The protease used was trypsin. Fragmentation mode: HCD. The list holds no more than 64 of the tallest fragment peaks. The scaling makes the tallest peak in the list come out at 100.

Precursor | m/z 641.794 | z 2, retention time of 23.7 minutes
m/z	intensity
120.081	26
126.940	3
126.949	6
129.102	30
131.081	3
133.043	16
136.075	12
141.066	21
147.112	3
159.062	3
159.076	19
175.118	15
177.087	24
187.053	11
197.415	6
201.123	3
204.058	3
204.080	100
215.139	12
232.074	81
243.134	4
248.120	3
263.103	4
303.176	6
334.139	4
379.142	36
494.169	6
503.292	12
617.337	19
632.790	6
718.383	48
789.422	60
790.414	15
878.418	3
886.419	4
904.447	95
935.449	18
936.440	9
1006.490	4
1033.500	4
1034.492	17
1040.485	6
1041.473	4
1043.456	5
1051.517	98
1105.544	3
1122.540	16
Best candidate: C(cam)AFDATNSLQR, confident
PTMs: carbamidomethylation on C1
Share of listed intensity explained: 74%
Cleavages seen: 9 of 10
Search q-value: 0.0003
Neutral mass: 1281.573 Da
Stretches of unproven order: S8-L9
Matched peaks: 204.08 -> a2, 1051.52 -> y9, 904.45 -> y8, 232.07 -> b2, 789.42 -> y7, 718.38 -> y6, 379.14 -> b3, 120.08 -> F immonium, 617.34 -> y5, 1034.49 -> y9-NH3, 133.04 -> a1, 1122.54 -> y10, 175.12 -> y1, 503.29 -> y4, 494.17 -> b4, 303.18 -> y2, 632.79 -> precursor-H2O++, 334.14 -> internal AFD, 1033.50 -> y9-H2O, 263.10 -> internal FD, 201.12 -> internal SL